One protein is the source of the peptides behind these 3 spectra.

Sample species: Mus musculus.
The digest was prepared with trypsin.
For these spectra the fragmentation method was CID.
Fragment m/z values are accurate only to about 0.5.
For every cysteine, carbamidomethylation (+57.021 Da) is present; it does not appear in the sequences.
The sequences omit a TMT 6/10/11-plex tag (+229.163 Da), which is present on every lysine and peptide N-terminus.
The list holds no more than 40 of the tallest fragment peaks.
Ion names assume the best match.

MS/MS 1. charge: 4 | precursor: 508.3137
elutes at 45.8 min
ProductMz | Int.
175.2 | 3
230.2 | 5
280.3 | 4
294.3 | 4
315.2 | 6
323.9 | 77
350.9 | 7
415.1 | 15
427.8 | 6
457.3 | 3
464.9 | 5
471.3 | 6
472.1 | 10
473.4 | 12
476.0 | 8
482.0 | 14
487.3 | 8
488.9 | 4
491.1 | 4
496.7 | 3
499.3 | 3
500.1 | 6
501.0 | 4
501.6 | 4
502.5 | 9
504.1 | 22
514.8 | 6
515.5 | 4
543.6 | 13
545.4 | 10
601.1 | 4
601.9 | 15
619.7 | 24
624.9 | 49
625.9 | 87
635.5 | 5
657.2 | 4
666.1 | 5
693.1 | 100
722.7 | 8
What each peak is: 175.2: y1 +R | 323.9: y3++ +NK | 473.4: y6++ +PSD | 545.4: y8++ +SG | 601.9: y9++ +L | 666.1: y10++ +Q | 722.7: y11++ +L | 482.0: y11+++ | 415.1: b3++ +KLQ | 543.6: b6++ +LSG | 635.5: b8++ +PS | 693.1: b9++ +D | 619.7: b11+++ +NK | 504.1: precursor-H2O++++
First choice: KLQLSGPSDNKR
P(correct): 0.99

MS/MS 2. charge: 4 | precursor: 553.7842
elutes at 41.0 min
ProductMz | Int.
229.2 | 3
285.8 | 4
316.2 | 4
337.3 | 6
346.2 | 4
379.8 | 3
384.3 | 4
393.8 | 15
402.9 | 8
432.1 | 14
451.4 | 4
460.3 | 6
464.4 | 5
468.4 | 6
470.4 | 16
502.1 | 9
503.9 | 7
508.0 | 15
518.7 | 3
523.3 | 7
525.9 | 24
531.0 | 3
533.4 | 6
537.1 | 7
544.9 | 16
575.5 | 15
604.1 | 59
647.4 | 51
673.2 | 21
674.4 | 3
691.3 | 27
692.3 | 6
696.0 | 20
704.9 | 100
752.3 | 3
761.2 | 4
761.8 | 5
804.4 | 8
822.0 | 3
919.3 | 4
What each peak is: 285.8: y5++ | 468.4: y8++ +VHE | 525.9: y9++ +D | 575.5: y10++ +V | 647.4: y12++ +SG | 432.1: y12+++ | 704.9: y13++ +D | 470.4: y13+++ | 508.0: y14+++ +L | 533.4: b3 +STD | 691.3: b5 +AS | 804.4: b6 +L | 919.3: b7 +D | 822.0: b14++ | 696.0: y13-H2O++ | 502.1: y14-H2O+++ | 673.2: b5-H2O | 523.3: b9-H2O++ | 604.1: y11++ or b4 | 674.4: b5-H2O 13C | 692.3: b5 13C
First choice: STDASLDSGVDVHEARPAR
P(correct): 0.99

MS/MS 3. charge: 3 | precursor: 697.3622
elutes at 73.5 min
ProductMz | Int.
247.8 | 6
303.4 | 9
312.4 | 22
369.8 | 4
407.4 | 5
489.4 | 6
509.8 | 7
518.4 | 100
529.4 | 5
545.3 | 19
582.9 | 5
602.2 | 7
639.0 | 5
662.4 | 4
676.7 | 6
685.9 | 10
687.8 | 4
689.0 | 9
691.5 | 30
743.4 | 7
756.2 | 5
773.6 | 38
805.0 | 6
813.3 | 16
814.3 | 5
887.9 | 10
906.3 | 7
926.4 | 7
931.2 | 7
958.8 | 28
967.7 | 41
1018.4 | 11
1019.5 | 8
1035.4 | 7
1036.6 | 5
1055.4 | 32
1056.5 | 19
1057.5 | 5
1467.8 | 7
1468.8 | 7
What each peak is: 247.8: y3++ +YRR | 312.4: y4++ +E | 1035.4: y8 | 518.4: y8++ | 582.9: y9++ +E | 773.6: y14++ | 887.9: y16++ +VE | 545.3: b3 +SVE | 602.2: b4 +G | 756.2: b6 +PG | 813.3: b7 +G | 926.4: b8 +L | 1055.4: b9 +E | 676.7: b12++ +PSL | 1467.8: b13 +D | 958.8: b16++ +EYR | 1018.4: y8-NH3 | 691.5: precursor-H2O+++ | 814.3: b7 13C | 1019.5: y8-NH3 13C | 1036.6: y8 13C | 1056.5: b9 13C | 1468.8: b13 13C
First choice: SVEGPGGLEPSLDEYRR
P(correct): 0.99

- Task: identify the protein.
  Protein FAM171A2 (Fam171a2, A2A699).

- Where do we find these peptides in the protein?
  KLQLSGPSDNKR (353-364), SVEGPGGLEPSLDEYRR (445-461), STDASLDSGVDVHEARPAR (678-696).

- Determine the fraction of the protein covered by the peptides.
  48 of 822 residues, which is 6%.